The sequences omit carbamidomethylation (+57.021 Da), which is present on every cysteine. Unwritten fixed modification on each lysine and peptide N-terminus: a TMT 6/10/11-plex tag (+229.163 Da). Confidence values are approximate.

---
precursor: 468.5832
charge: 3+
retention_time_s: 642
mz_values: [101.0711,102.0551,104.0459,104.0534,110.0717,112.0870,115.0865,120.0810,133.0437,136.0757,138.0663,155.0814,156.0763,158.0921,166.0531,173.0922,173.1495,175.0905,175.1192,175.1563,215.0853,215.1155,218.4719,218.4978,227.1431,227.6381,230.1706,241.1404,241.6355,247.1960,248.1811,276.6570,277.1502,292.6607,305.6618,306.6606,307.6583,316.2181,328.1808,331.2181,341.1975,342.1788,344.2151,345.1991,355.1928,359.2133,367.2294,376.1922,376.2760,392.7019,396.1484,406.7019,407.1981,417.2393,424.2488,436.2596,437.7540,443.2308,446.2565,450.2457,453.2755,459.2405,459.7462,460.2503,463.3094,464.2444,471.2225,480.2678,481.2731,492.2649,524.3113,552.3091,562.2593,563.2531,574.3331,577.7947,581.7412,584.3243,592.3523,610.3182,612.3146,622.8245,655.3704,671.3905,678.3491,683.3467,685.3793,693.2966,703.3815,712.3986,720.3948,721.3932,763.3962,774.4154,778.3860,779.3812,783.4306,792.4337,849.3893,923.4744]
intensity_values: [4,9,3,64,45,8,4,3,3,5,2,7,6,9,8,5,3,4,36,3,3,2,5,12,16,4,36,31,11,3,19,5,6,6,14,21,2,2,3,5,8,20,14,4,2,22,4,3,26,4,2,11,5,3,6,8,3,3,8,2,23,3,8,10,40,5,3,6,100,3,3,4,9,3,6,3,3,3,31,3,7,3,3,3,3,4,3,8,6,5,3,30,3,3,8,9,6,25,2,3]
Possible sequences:
- NHMAEESK, probability 99%
Formula: C53[13C]8H100N14[15N]2O19S
Intensity explained: 56%
Bond coverage: 7 of 7
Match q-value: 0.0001
Residues the ladder does not order: none
Explained peaks:
b(2) 481.2731
immonium M 104.0534
immonium H 110.0717
y(2) 463.3094
intact tag 230.1706
y(3) 592.3523
b(2)(2+) 241.1404
y(4) 721.3932
y(1) 376.2760
y(5) 792.4337
a(2) 453.2755
b(3)(2+) 306.6606
b(4)(2+) 342.1788
b(1) 344.2151
b(5)(2+) 406.7019
immonium E 102.0551
b(3) 612.3146
y(4)-H2O 703.3815
b(2)-NH3 464.2444
b(4) 683.3467
b(6)(2+) 471.2225
y(6) 923.4744
a(3) 584.3243
y(5)-H2O 774.4154
a(1) 316.2181

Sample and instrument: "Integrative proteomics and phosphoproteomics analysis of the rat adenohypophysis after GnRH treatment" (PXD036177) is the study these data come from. The sample was prepared from Rattus norvegicus. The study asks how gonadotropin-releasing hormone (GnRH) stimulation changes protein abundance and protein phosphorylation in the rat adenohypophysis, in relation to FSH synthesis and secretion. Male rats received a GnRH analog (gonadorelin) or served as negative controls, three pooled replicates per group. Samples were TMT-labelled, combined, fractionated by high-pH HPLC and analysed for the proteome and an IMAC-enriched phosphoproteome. Experimental condition: material: adenohypophysis; multiplexed conditions: negative control and GnRH (gonadorelin) treated. The enzyme used for digestion was trypsin. The instrument in this experiment was Q Exactive HF; ions were fragmented by HCD.